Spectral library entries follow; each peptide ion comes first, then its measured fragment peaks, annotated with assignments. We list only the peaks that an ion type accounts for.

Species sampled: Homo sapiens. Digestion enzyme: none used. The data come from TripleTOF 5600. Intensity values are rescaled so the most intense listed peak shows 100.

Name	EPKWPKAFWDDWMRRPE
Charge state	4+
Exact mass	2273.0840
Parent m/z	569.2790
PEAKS
120.081 (Intensität 34) (imm(F))
159.090 (Intensität 20) (imm(W))
245.109 (Intensität 10) (y2)
437.719 (Intensität 33) (y6^2)
495.229 (Intensität 11) (y7^2)
523.260 (Intensität 21) (b4-H2O)
540.289 (Intensität 12) (y4-NH3)
564.776 (Intensität 100) (prec-H2O^4)
565.020 (Intensität 21) (prec-NH3^4)
620.323 (Intensität 8) (b5-H2O)
645.781 (Intensität 9) (y9^2)
671.328 (Intensität 8) (y5-NH3)
719.326 (Intensität 29) (y10^2)
754.847 (Intensität 27) (y11^2)
857.412 (Intensität 8) (y6-NH3)
867.431 (Intensität 12) (y13^2)
874.459 (Intensität 26) (y6)
989.459 (Intensität 27) (y7)
1104.505 (Intensität 13) (y8)
1290.586 (Intensität 21) (y9)
1437.611 (Intensität 20) (y10)
1508.620 (Intensität 11) (y11)
1636.735 (Intensität 14) (y12)
//
Confidence in the match: firm

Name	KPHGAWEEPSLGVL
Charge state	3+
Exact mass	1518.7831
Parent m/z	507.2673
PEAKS
132.101 (Intensität 85) (y1)
157.098 (Intensität 8) (internal-GV)
185.095 (Intensität 9) (internal-PS)
195.090 (Intensität 7) (internal-HG)
226.154 (Intensität 23) (b2)
231.168 (Intensität 10) (y2)
235.120 (Intensität 8) (internal-PH)
266.121 (Intensität 7) (internal-HGA)
355.202 (Intensität 9) (internal-PSLG)
468.225 (Intensität 8) (b8^2)
491.275 (Intensität 7) (b5)
551.263 (Intensität 12) (b10-H2O^2)
560.265 (Intensität 17) (b10^2)
607.802 (Intensität 12) (b11-H2O^2)
616.814 (Intensität 10) (b11^2)
636.316 (Intensität 10) (b12-H2O^2)
645.314 (Intensität 100) (b12^2)
677.367 (Intensität 8) (b6)
694.852 (Intensität 93) (b13^2)
806.391 (Intensität 9) (b7)
935.434 (Intensität 23) (b8)
1101.508 (Intensität 8) (b10-H2O)
1119.522 (Intensität 8) (b10)
1289.627 (Intensität 11) (b12)
1370.676 (Intensität 7) (b13-H2O)
//
Confidence in the match: firm

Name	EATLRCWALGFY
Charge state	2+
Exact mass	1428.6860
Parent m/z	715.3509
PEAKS
120.083 (Intensität 18) (imm(F))
136.077 (Intensität 6) (imm(Y))
177.106 (Intensität 3) (internal-GF-CO)
182.080 (Intensität 4) (y1)
205.102 (Intensität 5) (internal-GF)
302.138 (Intensität 1) (b3)
329.153 (Intensität 10) (y2)
373.197 (Intensität 1) (internal-LRC)
386.169 (Intensität 4) (y3)
397.207 (Intensität 2) (b4-H2O)
457.227 (Intensität 2) (b8-H2O^2)
499.258 (Intensität 3) (y4)
551.287 (Intensität 1) (b10^2)
571.318 (Intensität 5) (b5)
624.816 (Intensität 1) (b11^2)
646.328 (Intensität 4) (a6)
656.328 (Intensität 1) (b6-H2O)
674.327 (Intensität 3) (b6)
832.414 (Intensität 12) (a7)
842.397 (Intensität 2) (b7-H2O)
860.410 (Intensität 9) (b7)
903.451 (Intensität 31) (a8)
913.436 (Intensität 19) (b8-H2O)
931.444 (Intensität 39) (b8)
1015.498 (Intensität 2) (y8)
1016.541 (Intensität 39) (a9)
1026.514 (Intensität 2) (b9-H2O)
1044.532 (Intensität 50) (b9)
1073.553 (Intensität 17) (a10)
1083.542 (Intensität 17) (b10-H2O)
1101.552 (Intensität 100) (b10)
1128.566 (Intensität 2) (y9)
1220.624 (Intensität 24) (a11)
1229.622 (Intensität 9) (y10)
1248.617 (Intensität 18) (b11)
//
Confidence in the match: firm